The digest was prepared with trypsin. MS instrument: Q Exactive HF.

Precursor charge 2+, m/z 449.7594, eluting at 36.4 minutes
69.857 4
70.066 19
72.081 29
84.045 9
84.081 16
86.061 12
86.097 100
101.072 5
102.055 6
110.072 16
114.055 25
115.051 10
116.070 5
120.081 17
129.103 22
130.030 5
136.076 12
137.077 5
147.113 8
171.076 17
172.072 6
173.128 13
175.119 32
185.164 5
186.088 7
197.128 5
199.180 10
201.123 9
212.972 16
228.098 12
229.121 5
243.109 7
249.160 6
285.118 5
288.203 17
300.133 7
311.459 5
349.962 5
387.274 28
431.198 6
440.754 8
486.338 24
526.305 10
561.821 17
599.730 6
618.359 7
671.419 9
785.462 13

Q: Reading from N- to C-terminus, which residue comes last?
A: R = arginine.

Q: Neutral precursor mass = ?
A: That works out to 897.504 Da: (m/z − 1.00728) × 2.

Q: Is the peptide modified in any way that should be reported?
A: Yes. To be listed: acetylation on the N-terminus.

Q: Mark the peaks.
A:
175.119 → y1
288.203 → y2
387.274 → y3
486.338 → y4
671.419 → y6
785.462 → y8
114.055 → b1
171.076 → b2
228.098 → b3
285.118 → b4
86.061 → a1
440.754 → precursor-H2O++
115.051 → internal-GG
172.072 → internal-GGG
186.088 → internal-GQ
243.109 → internal-GGQ
72.081 → immonium V
84.045 → immonium Q-NH3
86.097 → immonium L/I
101.072 → immonium Q

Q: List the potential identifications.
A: (+42.01)-AGGGQVVLR
How sure: 99%
Lower-ranked matches: none in contention